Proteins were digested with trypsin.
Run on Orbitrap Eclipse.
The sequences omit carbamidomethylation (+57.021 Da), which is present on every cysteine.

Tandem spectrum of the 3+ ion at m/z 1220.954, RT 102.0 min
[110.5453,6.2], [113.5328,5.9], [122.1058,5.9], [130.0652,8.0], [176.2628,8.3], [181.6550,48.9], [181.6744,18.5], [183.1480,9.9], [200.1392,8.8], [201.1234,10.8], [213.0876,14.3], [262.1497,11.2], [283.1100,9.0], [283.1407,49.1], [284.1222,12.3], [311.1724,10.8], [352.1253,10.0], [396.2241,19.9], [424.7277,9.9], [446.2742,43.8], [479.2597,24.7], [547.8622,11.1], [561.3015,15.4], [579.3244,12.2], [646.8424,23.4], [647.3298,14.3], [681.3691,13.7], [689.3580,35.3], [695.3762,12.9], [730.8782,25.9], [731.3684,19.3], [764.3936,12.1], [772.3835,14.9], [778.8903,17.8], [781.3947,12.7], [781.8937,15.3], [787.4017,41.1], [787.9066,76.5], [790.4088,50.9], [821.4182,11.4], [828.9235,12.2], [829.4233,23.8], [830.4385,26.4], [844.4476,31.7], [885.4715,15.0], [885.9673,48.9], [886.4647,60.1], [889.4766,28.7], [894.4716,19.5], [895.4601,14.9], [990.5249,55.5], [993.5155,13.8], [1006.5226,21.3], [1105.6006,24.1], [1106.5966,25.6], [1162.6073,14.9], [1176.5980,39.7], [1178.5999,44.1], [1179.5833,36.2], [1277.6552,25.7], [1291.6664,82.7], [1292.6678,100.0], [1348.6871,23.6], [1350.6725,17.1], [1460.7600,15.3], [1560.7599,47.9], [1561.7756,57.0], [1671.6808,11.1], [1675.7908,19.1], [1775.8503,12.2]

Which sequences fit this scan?
LPDQGRPLEVGEPANLTVVDPDATWTVTGADLASR (0.99)

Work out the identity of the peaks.
- 183.1480: a2
- 201.1234: internal TV
- 213.0876: internal PD
- 262.1497: y2
- 283.1407: internal PAN
- 284.1222: internal GEP
- 396.2241: internal PANL
- 446.2742: y4
- 561.3015: y5
- 689.3580: y7
- 764.3936: b7
- 772.3835: y8-18
- 778.8903: b15-17^2+
- 787.4017: b15^2+
- 787.9066: b15^2+ iso1
- 790.4088: y8
- 885.4715: b17-18^2+
- 885.9673: b17-17^2+
- 886.4647: b17-17^2+ iso1
- 889.4766: y9
- 894.4716: b17^2+
- 990.5249: y10
- 1006.5226: b9
- 1105.6006: b10
- 1106.5966: b10 iso1
- 1162.6073: b11
- 1176.5980: y11
- 1277.6552: y12
- 1291.6664: b12
- 1292.6678: b12 iso1
- 1348.6871: y13
- 1560.7599: y15
- 1561.7756: y15 iso1
- 1675.7908: y16

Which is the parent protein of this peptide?
Dihydroorotase (pyrC, P9WHL3), residues 363 to 397.

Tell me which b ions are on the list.
b7, b9, b10, b11, b12, b15 and b17.

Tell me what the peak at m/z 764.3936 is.
mz=764.3936; ion=b7; description=the first 7 residues (LPDQGRP), charge 1+